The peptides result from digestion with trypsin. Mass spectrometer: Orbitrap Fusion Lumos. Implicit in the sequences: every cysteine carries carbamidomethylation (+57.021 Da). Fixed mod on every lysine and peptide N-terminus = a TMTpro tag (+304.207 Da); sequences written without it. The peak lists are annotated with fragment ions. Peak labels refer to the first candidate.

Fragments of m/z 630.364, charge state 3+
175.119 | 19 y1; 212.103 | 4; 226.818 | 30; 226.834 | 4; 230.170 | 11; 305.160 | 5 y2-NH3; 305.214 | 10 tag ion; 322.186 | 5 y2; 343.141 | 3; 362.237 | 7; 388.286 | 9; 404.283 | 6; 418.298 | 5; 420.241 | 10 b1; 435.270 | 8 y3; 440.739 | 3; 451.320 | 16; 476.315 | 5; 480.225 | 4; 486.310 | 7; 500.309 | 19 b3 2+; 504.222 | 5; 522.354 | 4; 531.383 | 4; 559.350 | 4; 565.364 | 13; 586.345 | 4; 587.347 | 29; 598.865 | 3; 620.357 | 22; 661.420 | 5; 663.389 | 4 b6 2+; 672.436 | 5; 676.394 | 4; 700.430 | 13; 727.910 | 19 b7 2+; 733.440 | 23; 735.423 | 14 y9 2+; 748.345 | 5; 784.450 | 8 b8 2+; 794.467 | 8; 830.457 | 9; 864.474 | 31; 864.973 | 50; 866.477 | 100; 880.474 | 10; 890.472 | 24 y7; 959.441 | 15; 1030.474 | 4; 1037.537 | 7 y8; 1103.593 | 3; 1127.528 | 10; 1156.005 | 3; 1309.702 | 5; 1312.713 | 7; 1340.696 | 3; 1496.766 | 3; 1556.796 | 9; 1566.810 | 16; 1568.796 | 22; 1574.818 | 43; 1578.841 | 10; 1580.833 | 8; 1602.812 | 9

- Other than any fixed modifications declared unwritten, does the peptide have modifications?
  Negative.

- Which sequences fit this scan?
  DKFPQTELFR
How sure: 99%

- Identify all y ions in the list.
  y1, y2, y3, y7, y8 and y9.

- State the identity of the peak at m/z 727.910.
  The peak at m/z 727.910 belongs to b7 2+, i.e. the first 7 residues (DKFPQTE), charge 2+.